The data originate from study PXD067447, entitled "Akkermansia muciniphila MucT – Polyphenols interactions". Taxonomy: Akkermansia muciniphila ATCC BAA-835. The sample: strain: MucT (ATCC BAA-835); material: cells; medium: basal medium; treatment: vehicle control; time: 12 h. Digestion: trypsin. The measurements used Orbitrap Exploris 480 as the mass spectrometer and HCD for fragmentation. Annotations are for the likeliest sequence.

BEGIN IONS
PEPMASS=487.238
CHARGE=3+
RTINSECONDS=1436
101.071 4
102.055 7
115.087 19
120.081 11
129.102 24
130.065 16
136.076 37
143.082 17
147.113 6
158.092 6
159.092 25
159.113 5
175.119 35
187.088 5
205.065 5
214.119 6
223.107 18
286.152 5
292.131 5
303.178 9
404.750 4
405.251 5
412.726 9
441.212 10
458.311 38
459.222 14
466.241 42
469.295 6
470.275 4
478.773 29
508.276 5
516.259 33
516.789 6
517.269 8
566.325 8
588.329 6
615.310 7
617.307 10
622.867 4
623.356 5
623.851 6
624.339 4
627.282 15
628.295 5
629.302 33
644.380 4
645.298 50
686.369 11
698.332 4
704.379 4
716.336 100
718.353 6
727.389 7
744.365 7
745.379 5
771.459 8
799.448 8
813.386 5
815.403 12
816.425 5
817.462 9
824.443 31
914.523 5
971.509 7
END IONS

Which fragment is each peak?
716.336: y5; 645.298: b6; 466.241: y3; 136.076: imm. Y; 175.119: y1; 629.302: y4; 159.092: imm. W; 627.282: b6-H2O; 459.222: b5; 815.403: y6; 441.212: b5-H2O; 617.307: a6; 303.178: y2; 744.365: b7; 158.092: y1-NH3; 292.131: internal-YQ; 286.152: y2-NH3; 813.386: b8-H2O; 698.332: y5-H2O; 101.071: imm. Q

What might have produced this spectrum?
KGDGTWVSYYQR - 99%

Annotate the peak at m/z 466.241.
The peak at m/z 466.241 is assigned to y3, which represents the last 3 residues (YQR), charge 1+.

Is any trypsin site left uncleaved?
1 altogether: after K1.

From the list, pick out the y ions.
y1, y2, y3, y4, y5 and y6.